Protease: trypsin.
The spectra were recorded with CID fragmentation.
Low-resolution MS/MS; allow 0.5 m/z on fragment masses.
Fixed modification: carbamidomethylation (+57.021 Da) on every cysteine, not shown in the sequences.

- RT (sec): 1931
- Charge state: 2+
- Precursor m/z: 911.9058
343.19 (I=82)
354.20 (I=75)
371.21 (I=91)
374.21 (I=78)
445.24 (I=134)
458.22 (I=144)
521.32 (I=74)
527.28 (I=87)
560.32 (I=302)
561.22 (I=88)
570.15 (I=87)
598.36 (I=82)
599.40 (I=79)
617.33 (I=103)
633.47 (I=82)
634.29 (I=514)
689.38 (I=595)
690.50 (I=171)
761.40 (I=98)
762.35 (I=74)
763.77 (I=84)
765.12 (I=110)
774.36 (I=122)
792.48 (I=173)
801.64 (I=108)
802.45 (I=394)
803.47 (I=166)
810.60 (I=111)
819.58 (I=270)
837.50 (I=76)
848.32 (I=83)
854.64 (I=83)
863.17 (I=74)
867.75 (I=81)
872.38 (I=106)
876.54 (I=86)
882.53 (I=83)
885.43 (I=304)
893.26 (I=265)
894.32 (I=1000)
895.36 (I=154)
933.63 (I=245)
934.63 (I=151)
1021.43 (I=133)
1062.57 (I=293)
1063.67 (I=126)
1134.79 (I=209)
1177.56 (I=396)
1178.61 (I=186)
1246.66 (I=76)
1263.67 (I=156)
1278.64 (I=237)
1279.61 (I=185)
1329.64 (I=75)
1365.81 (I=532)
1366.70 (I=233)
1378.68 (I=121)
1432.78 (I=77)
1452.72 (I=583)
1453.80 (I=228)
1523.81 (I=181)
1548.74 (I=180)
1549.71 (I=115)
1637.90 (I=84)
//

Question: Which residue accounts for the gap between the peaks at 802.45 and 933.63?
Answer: Delta = 131.18; match: methionine (M) (residue mass 131.04).

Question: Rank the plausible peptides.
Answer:
- GQNASSTDEMLEDAVQK (0.99)

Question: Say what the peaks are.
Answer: a4 = 343.19, b4-NH3 = 354.20, b4 = 371.21, y3 = 374.21, y4 = 445.24, b5 = 458.22, b6-H2O = 527.28, y5 = 560.32, y5 M+1 = 561.22, y6 = 689.38, y6 M+1 = 690.50, b8 = 761.40, y7 = 802.45, y7 M+1 = 803.47, y15-H2O++ = 810.60, y15++ = 819.58, b9-H2O = 872.38, y8 = 933.63, y8 M+1 = 934.63, b10 = 1021.43, y9 = 1062.57, y9 M+1 = 1063.67, y10 = 1177.56, y10 M+1 = 1178.61, b12-NH3 = 1246.66, b12 = 1263.67, y11 = 1278.64, y11 M+1 = 1279.61, y12 = 1365.81, y12 M+1 = 1366.70, b13 = 1378.68, b14-NH3 = 1432.78, y13 = 1452.72, y13 M+1 = 1453.80, y14 = 1523.81, b15 = 1548.74, b15 M+1 = 1549.71, y15 = 1637.90

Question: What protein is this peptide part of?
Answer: Pyruvate kinase (pyk, P80885), residues 422 to 438.

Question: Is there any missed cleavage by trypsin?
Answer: Missed sites: 0.

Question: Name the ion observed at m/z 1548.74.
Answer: The ion at m/z 1548.74 is b15, corresponding to the first 15 residues (GQNASSTDEMLEDAV), charge 1+.